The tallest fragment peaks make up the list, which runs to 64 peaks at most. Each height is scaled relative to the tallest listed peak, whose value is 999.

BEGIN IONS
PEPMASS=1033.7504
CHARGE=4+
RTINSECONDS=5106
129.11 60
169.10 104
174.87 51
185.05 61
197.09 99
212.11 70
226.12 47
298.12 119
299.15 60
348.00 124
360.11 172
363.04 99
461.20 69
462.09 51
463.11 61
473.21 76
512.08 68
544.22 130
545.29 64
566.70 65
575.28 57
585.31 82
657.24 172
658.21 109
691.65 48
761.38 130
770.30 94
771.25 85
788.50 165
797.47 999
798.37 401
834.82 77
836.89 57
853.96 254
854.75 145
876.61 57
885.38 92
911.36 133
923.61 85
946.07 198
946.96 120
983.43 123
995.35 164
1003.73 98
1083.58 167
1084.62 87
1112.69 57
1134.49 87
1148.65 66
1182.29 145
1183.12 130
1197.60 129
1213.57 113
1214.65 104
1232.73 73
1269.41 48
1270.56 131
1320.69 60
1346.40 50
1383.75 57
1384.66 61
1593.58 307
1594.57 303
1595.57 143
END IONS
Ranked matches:
* TDMAGPNAPKSPDEGAETPVYLALLPNNADSPHGELVSEK	good, 90%
Modified residues: none
Monoisotopic mass: 4130.9743 Da
Explained intensity: 47%
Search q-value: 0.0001
Source protein: carbonyl reductase (NADPH) (cbr1.3.L, A0A1L8HCP8)
Protein positions: 233-272
Protein's organism: Xenopus laevis
Stretches of unproven order: T1-M3, A4-A16, P19-L22, A23-L24, P26-N27, N28-A29, D30-S31, P32-H33, G34-E35, L36-V37, S38-K40
Annotated peaks:
129.11: y1-H2O
348.00: b3
363.04: y3
575.28: y5
691.65: y13²⁺
761.38: y7
770.30: b16²⁺
797.47: y15²⁺
834.82: b17²⁺
853.96: y16²⁺
885.38: b18²⁺
946.07: y18²⁺
983.43: b10 or b20²⁺
995.35: y9
1112.69: b22-H2O²⁺
1182.29: y22²⁺
1197.60: y11
1213.57: b24²⁺
1270.56: b25²⁺
1593.58: y15
1594.57: y15 iso1

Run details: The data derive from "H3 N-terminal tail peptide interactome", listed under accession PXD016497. Source species: Xenopus laevis. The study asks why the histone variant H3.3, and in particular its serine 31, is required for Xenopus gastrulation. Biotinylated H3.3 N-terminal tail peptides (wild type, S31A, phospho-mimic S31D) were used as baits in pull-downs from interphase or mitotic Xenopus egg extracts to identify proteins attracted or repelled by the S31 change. The digesting enzyme was trypsin. Spectra from Orbitrap Fusion, fragmentation method HCD. MS2 resolution: low (0.5 m/z tolerance).